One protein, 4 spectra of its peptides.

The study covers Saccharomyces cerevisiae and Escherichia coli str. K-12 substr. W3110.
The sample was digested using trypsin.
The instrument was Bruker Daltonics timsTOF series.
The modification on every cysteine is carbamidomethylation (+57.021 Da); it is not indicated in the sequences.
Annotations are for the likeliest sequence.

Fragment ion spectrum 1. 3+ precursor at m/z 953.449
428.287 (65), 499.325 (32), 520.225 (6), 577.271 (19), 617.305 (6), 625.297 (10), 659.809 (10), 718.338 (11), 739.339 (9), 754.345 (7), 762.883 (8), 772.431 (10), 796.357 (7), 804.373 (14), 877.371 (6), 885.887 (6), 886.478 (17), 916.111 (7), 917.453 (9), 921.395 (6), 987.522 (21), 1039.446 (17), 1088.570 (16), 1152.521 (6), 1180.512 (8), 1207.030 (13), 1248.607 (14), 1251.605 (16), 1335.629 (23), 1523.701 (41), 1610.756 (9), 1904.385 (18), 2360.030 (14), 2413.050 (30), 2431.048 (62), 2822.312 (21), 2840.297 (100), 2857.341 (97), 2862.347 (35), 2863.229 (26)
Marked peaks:
| m/z | ion |
|---|---|
| 428.29 | y4 |
| 499.33 | y5 |
| 520.23 | b9++ |
| 617.31 | b11-H2O++ |
| 659.81 | y12-NH3++ |
| 739.34 | b6 |
| 772.43 | y7 |
| 796.36 | b7 |
| 804.37 | y15++ |
| 877.37 | b16-NH3++ |
| 885.89 | b16++ |
| 886.48 | y8 |
| 987.52 | y9 |
| 1039.45 | b9 |
| 1088.57 | y10 |
| 1152.52 | b10 |
| 1180.51 | b21++ |
| 1207.03 | b22-H2O++ |
| 1248.61 | y11 |
| 1251.61 | b11 |
| 1335.63 | y12 |
| 1523.70 | b14 |
| 1610.76 | b15 |
| 2360.03 | b21 |
| 2413.05 | b22-H2O |
| 2431.05 | b22 |
Plausible peptides: {"NFDKYAGQDIVSNASCTTNCLAPLAK": 0.99}

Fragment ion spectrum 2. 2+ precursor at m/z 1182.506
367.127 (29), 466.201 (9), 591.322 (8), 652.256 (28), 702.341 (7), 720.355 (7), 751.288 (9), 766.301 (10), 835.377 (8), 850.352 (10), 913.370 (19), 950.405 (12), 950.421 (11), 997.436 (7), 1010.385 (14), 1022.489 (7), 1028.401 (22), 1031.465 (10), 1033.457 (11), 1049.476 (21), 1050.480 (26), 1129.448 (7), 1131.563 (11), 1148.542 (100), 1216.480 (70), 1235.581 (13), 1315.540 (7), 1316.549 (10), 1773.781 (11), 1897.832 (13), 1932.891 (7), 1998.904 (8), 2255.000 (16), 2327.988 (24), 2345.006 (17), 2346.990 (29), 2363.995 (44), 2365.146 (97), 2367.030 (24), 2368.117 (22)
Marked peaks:
| m/z | ion |
|---|---|
| 367.13 | y3 |
| 466.20 | y4 |
| 591.32 | b6 |
| 652.26 | y6 |
| 702.34 | b7-H2O |
| 720.36 | b7 |
| 766.30 | y7 |
| 835.38 | b8 |
| 913.37 | y8 |
| 950.41 | b9 |
| 1010.39 | y9-H2O |
| 1028.40 | y9 |
| 1031.47 | b10-H2O |
| 1049.48 | b10 |
| 1050.48 | b10 isotope |
| 1129.45 | y10 |
| 1148.54 | b11 |
| 1216.48 | y11 |
| 1235.58 | b12 |
| 1315.54 | y12 |
| 1316.55 | y12 isotope |
Plausible peptides: {"GVLGYTEDDVVSTDFNGEVCTS": 0.99}

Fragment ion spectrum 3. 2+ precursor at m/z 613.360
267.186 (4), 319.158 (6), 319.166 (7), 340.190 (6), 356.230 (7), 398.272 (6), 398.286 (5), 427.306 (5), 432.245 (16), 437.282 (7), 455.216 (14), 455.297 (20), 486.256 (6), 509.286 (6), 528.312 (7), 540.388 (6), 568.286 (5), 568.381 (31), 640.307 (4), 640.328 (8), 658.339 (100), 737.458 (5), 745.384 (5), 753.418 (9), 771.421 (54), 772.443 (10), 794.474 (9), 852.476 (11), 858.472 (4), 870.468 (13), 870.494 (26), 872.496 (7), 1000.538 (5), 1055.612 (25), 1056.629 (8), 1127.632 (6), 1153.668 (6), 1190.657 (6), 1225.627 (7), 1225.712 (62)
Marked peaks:
| m/z | ion |
|---|---|
| 319.16 | y3 |
| 340.19 | int(LPE) |
| 356.23 | b4 |
| 427.31 | a5 |
| 432.25 | y4 |
| 437.28 | b5-H2O |
| 455.22 | int(PELN[+0.9840]) |
| 455.30 | b5 |
| 528.31 | y10++ |
| 540.39 | a6 |
| 568.38 | b6 |
| 640.33 | y6-H2O |
| 658.34 | y6 |
| 753.42 | y7-H2O |
| 771.42 | y7 |
| 794.47 | b8 |
| 852.48 | y8-H2O |
| 870.49 | y8 |
| 1055.61 | y10 |
| 1225.71 | precursor |
Plausible peptides: {"AVGKVLPELN[+0.9840]GK": 0.85}

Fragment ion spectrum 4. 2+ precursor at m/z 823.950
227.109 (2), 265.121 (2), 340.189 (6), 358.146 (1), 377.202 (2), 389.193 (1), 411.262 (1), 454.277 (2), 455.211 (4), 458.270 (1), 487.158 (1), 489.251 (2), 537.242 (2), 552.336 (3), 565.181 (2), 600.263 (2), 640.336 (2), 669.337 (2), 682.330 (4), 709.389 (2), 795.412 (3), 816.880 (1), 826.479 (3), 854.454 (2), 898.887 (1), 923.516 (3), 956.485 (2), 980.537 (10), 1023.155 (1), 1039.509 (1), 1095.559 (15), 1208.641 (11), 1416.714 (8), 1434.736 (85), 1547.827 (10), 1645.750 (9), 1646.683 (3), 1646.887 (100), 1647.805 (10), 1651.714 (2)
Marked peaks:
| m/z | ion |
|---|---|
| 455.21 | int(PELN[+0.9840]) |
| 552.34 | b5 |
| 669.34 | y12++ |
| 682.33 | y6 |
| 795.41 | y7 |
| 923.52 | y8 |
| 980.54 | y9 |
| 1095.56 | y10 |
| 1208.64 | y11 |
| 1416.71 | y13-H2O |
| 1434.74 | y13 |
| 1547.83 | y14 |
| 1646.89 | precursor |
Plausible peptides: {"VLPELN[+0.9840]GKLTGMAFR": 0.99}

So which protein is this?
Glyceraldehyde-3-phosphate dehydrogenase A (gapA, P0A9B4, Escherichia coli).

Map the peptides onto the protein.
NFDKYAGQDIVSNASCTTNCLAPLAK (135-160), AVGKVLPELNGK (214-225), VLPELNGKLTGMAFR (218-232), GVLGYTEDDVVSTDFNGEVCTS (270-291).

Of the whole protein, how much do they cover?
Of the 331 residues in the protein, the peptides cover 67, or 20%.